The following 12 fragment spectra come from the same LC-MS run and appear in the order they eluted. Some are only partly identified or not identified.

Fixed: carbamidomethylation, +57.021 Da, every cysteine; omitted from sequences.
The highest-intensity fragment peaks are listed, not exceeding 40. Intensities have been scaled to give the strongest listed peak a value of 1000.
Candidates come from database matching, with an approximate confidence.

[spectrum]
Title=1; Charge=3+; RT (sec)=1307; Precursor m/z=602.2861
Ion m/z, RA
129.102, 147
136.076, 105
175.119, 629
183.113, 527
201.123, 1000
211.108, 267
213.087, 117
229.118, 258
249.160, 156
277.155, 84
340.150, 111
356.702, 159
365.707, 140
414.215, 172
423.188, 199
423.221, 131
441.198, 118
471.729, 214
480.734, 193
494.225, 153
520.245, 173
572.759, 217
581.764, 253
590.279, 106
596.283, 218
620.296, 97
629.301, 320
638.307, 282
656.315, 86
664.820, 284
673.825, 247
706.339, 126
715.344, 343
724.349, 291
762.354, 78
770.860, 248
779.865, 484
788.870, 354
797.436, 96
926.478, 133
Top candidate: EVETALSDDDQRRDR 99%
Chemical formula: C70H117N25O31
Theoretical neutral mass: 1803.8347 Da
Share of listed intensity explained: 72%
Taxon: Sulfurospirillum multivorans
Residues the ladder does not order: E1-V2, S7-D8, Q11-D14
Peak labels: y1 175.12, y5++ 365.71, y6++ 423.22, y7++ 480.73, y9++ 581.76, y10++ 638.31, y11++ 673.83, y12++ 724.35, y13++ 788.87, b2 229.12, y5-H2O++ 356.70, y6-H2O++ 414.22, y7-H2O++ 471.73, y9-H2O++ 572.76, y10-H2O++ 629.30, y11-H2O++ 664.82, y12-H2O++ 715.34, y13-H2O++ 779.87, b2-H2O 211.11, b3-H2O 340.15, b4-H2O 441.20, a2 201.12, precursor-H2O+++ 596.28

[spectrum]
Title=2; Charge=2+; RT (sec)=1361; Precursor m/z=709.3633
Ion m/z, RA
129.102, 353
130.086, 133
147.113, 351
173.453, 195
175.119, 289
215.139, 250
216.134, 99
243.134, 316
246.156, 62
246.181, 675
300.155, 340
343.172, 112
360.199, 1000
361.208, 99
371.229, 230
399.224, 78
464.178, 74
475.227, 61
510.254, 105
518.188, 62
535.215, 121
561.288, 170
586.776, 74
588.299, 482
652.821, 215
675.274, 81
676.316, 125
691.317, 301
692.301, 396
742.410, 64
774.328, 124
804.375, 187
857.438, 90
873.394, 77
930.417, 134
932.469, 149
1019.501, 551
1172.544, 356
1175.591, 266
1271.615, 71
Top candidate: LEGVSKQDAEDVK 99%
Chemical formula: C59H100N16O24
Theoretical neutral mass: 1416.7096 Da
Share of listed intensity explained: 65%
Taxon: Sulfurospirillum multivorans
Residues the ladder does not order: A9-E10
Peak labels: y1 147.11, y2 246.18, y3 361.21, y5 561.29, y6 676.32, y7 804.38, y8 932.47, y9 1019.50, y9++ 510.25, y11 1175.59, y11++ 588.30, y12++ 652.82, b2 243.13, b3 300.16, b4 399.22, b7 742.41, b8 857.44, b11 1172.54, b11++ 586.78, b12 1271.62, y1-H2O 129.10, y1-NH3 130.09, a2 215.14, a4 371.23, internal SK 216.13

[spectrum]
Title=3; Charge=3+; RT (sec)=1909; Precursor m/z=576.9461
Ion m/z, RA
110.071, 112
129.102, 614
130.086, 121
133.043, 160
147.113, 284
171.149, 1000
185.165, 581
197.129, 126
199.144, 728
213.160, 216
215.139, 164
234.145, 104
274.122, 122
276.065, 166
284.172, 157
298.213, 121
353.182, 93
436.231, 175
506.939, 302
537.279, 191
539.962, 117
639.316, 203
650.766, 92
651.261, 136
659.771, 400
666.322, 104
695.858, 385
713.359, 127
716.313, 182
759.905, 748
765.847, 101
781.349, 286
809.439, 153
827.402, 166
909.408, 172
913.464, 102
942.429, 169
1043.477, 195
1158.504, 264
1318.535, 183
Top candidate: VVVLCDTDNSNDLHK 99%
Chemical formula: C71H117N21O27S
Theoretical neutral mass: 1727.8148 Da
Share of listed intensity explained: 65%
Taxon: Sulfurospirillum multivorans
Residues the ladder does not order: S10-L13
Peak labels: y1 147.11, y2 284.17, y6 713.36, y7 827.40, y8 942.43, y9 1043.48, y10 1158.50, y11 1318.54, y11++ 659.77, y12++ 716.31, y13++ 765.85, b2 199.14, b3 298.21, y1-H2O 129.10, y1-NH3 130.09, y11-H2O++ 650.77, y11-NH3++ 651.26, a2 171.15, internal VL-CO 185.17, internal VL 213.16, internal LC 274.12, internal CD 276.07, immonium H 110.07, immonium C(cam) 133.04

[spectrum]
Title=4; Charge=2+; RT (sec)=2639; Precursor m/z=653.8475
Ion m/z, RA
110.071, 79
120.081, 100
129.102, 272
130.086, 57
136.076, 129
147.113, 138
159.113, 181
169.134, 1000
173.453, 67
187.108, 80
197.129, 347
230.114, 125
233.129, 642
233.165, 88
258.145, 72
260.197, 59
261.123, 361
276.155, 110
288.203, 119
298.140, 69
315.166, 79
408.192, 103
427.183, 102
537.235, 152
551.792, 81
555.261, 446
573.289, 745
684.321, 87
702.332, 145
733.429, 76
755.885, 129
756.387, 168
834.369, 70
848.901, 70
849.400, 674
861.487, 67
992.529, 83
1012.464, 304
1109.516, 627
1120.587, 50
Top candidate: SVQMQTQMILK 90%
Chemical formula: C55H99N15O17S2
Theoretical neutral mass: 1305.6785 Da
Share of listed intensity explained: 15%
Taxon: Sulfurospirillum multivorans
Residues the ladder does not order: S1-V2, T6-I9
Peak labels: y1 147.11, y2 260.20, y6 733.43, y7 861.49, y8 992.53, y9 1120.59, b2 187.11, b3 315.17, y1-H2O 129.10, y1-NH3 130.09, y9-H2O++ 551.79, b3-NH3 298.14, a2 159.11

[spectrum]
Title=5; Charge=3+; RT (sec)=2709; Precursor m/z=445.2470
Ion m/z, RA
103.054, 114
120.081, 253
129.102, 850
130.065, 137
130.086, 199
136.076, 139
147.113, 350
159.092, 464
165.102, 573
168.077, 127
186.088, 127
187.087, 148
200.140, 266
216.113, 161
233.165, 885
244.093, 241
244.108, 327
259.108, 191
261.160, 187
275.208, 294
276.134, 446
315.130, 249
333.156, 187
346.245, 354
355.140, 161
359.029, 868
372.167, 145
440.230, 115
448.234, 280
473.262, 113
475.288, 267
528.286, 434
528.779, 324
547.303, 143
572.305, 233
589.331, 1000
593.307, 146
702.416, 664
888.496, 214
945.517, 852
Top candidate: IFQGWINEAKK 99%
Chemical formula: C63H96N16O16
Theoretical neutral mass: 1332.7190 Da
Share of listed intensity explained: 76%
Taxon: Sulfurospirillum multivorans
Residues the ladder does not order: I1-F2
Peak labels: y1 147.11, y2 275.21, y3 346.25, y4 475.29, y5 589.33, y6 702.42, y7 888.50, y8 945.52, y8++ 473.26, b2 261.16, y1-H2O 129.10, y1-NH3 130.09, y5-NH3 572.31, y9-H2O++ 528.29, y9-NH3++ 528.78, a2 233.17, internal QG 186.09, internal AK 200.14, internal GW-CO 216.11, internal NE 244.09, internal GW 244.11, internal FQ 276.13, internal NEA 315.13, internal FQG 333.16, internal QGW 372.17, immonium F 120.08, immonium W 159.09

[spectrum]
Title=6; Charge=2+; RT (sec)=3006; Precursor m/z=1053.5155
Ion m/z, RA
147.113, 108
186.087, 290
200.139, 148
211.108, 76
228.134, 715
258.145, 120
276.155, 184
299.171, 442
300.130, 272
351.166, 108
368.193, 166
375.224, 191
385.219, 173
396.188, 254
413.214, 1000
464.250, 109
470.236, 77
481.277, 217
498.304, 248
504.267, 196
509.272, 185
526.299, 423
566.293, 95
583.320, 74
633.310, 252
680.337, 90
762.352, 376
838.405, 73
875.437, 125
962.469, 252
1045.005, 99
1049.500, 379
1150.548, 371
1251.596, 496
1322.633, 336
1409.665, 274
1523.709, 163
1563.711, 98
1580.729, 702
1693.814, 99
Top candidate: INANIGNSATTSSIEEEVEK 99%
Chemical formula: C86H144N24O37
Theoretical neutral mass: 2105.0124 Da
Share of listed intensity explained: 93%
Residues the ladder does not order: I1-N2
Peak labels: y1 147.11, y2 276.16, y3 375.22, y4 504.27, y5 633.31, y6 762.35, y7 875.44, y8 962.47, y9 1049.50, y10 1150.55, y11 1251.60, y12 1322.63, y13 1409.67, y14 1523.71, y15 1580.73, y16 1693.81, b2 228.13, b3 299.17, b4 413.21, b5 526.30, b6 583.32, y2-H2O 258.15, y15-NH3 1563.71, b2-NH3 211.11, b4-NH3 396.19, b5-NH3 509.27, b6-NH3 566.29, b7-NH3 680.34, b9-NH3 838.41, a2 200.14, a4 385.22, a5 498.30, precursor-NH3++ 1045.01, internal NA 186.09, internal NAN 300.13

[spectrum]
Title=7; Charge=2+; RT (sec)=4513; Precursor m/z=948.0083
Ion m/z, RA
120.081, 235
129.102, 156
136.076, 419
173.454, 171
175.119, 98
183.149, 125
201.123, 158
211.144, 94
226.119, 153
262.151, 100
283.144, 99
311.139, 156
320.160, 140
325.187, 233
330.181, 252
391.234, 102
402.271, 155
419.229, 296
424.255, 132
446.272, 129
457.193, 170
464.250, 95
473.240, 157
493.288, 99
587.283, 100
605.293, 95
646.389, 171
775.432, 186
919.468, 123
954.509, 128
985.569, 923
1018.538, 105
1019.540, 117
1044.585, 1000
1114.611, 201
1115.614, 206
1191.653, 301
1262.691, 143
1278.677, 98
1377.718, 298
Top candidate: VTFAVDAFPNNAFVGVVK 90%
Chemical formula: C90H135N21O24
Theoretical neutral mass: 1893.9989 Da
Share of listed intensity explained: 40%
Taxon: Sulfurospirillum multivorans
Residues the ladder does not order: V1-T2, F3-A4, P9-V14, G15-K18
Peak labels: y4 402.27, y10 1044.59, y11 1191.65, y12 1262.69, y13 1377.72, b2 201.12, b4 419.23, y1-H2O 129.10, b3-H2O 330.18, a4 391.23, internal TFA 320.16, immonium F 120.08
Another precursor seems to contribute: YFVANPQVVPTEESYEPLETVALSR (3+, m/z 946.81): y1 175.12, y2 262.15, b2 311.14, y4 446.27, y6 646.39, y7 775.43, b8 919.47, y9 985.57, b9 1018.54, y10 1114.61

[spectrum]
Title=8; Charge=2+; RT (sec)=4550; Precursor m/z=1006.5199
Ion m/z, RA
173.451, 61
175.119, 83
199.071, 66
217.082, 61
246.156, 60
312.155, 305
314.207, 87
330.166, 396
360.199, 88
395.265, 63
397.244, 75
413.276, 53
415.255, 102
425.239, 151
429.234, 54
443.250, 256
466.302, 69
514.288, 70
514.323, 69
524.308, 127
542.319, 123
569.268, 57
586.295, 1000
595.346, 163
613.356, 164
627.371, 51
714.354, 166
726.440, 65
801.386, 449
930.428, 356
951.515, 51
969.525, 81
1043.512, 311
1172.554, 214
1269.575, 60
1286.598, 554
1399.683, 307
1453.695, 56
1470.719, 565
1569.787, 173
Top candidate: ESLLVALNELESQPENAR 99%
Chemical formula: C85H142N24O32
Theoretical neutral mass: 2011.0222 Da
Share of listed intensity explained: 94%
Taxon: Sulfurospirillum multivorans
Residues the ladder does not order: E1-S2, P14-E15
Peak labels: y1 175.12, y2 246.16, y3 360.20, y5 586.30, y6 714.35, y7 801.39, y8 930.43, y9 1043.51, y10 1172.55, y11 1286.60, y12 1399.68, y13 1470.72, y14 1569.79, b2 217.08, b3 330.17, b4 443.25, b5 542.32, b6 613.36, b7 726.44, b9 969.53, y5-NH3 569.27, y11-NH3 1269.58, y13-NH3 1453.70, b2-H2O 199.07, b3-H2O 312.16, b4-H2O 425.24, b5-H2O 524.31, b6-H2O 595.35, b9-H2O 951.52, a4 415.26, a5 514.32, internal SLL 314.21, internal SLLV 413.28

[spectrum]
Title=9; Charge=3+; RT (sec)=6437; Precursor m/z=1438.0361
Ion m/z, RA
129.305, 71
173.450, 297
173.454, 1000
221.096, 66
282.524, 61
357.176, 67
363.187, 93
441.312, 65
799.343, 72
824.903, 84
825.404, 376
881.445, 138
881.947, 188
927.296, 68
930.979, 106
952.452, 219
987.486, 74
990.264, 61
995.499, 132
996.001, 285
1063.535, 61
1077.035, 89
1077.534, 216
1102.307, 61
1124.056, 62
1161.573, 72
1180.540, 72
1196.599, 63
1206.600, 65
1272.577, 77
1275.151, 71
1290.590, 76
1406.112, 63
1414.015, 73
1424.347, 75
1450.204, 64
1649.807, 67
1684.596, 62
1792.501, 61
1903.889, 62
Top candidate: IAEEEHAHYVLLENIVEYVSAPETWVESAEFNHLSEK 60%
Peak labels: y3 363.19, y11 1290.59, b14++ 824.90, b15++ 881.45, b16++ 930.98, b17++ 995.50, b18++ 1077.04, y11-H2O 1272.58, b21-H2O++ 1196.60, b15++ isotope 881.95, b17++ isotope 996.00, b18++ isotope 1077.53

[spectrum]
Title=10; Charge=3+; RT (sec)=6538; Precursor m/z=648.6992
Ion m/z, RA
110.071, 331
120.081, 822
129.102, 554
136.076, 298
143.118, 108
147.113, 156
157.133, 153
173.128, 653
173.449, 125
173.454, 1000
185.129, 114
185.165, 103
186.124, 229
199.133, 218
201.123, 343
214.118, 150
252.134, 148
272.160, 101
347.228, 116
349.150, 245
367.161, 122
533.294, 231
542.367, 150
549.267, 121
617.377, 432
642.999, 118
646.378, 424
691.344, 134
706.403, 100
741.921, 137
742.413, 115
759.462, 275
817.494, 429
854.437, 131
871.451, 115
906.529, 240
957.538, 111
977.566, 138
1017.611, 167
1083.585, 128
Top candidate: LNANQALELAFLIADSLK 90%
Chemical formula: C88H146N22O27
Theoretical neutral mass: 1943.0728 Da
Share of listed intensity explained: 32%
Residues the ladder does not order: L1-E8, A14-D15, S16-L17
Peak labels: y1 147.11, y3 347.23, y5 533.29, y6 646.38, y7 759.46, y8 906.53, y9 977.57, b8 854.44, y1-H2O 129.10, immonium F 120.08

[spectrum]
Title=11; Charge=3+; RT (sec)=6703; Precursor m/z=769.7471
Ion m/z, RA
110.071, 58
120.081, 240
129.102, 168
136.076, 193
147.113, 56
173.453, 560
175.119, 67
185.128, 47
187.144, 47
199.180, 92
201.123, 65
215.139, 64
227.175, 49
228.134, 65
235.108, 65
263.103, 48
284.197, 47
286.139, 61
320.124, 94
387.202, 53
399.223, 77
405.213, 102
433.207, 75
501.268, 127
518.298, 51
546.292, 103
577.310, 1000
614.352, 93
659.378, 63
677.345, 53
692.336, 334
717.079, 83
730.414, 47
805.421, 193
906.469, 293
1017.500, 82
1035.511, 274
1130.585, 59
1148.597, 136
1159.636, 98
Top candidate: FDGLLIATTNLLETIDPAFSR 99%
Chemical formula: C105H167N25O33
Theoretical neutral mass: 2306.2158 Da
Share of listed intensity explained: 72%
Residues the ladder does not order: F1-D2, T8-L11, P17-S20
Peak labels: y1 175.12, y5 577.31, y6 692.34, y7 805.42, y8 906.47, y9 1035.51, y10 1148.60, b2 263.10, b3 320.12, b4 433.21, b5 546.29, b6 659.38, b7 730.41, b11 1159.64, y9-H2O 1017.50, y10-H2O 1130.59, a2 235.11, a4 405.21, a5 518.30, internal IA 185.13, internal TI-CO 187.14, internal LL-CO 199.18, internal TI 215.14, internal LL 227.18, internal NL 228.13, internal GLL 284.20, internal DGL 286.14, internal DGLL 399.22, immonium F 120.08

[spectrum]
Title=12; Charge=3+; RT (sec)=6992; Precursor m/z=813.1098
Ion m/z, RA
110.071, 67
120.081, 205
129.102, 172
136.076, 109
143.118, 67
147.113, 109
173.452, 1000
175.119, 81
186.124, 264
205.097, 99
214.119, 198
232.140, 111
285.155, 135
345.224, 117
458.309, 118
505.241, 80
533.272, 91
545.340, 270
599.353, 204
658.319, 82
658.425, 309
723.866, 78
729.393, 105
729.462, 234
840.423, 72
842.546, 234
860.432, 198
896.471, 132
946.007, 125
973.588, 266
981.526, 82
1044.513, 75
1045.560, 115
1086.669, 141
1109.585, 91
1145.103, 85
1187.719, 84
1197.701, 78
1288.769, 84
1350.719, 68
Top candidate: NVAGYSTASVAQTTIMLALSLIGR 99%
Chemical formula: C106H181N29O34S
Theoretical neutral mass: 2436.3046 Da
Share of listed intensity explained: 45%
Taxon: Sulfurospirillum multivorans
Residues the ladder does not order: N1-V2, G4-Y5, S6-Q12
Peak labels: y1 175.12, y2 232.14, y3 345.22, y4 458.31, y5 545.34, y6 658.43, y7 729.46, y8 842.55, y9 973.59, y10 1086.67, y11 1187.72, y12 1288.77, b2 214.12, b3 285.16, b5 505.24, a2 186.12, immonium Y 136.08

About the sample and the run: Species listed for the study: Sulfurospirillum multivorans and Sulfurospirillum cavolei NBRC 109482. Recorded for this sample: material: cells; extract: crude extract, short SDS gel cleanup. Peptides were generated by digestion with trypsin. Acquisition details: instrument Orbitrap Fusion, fragmentation HCD.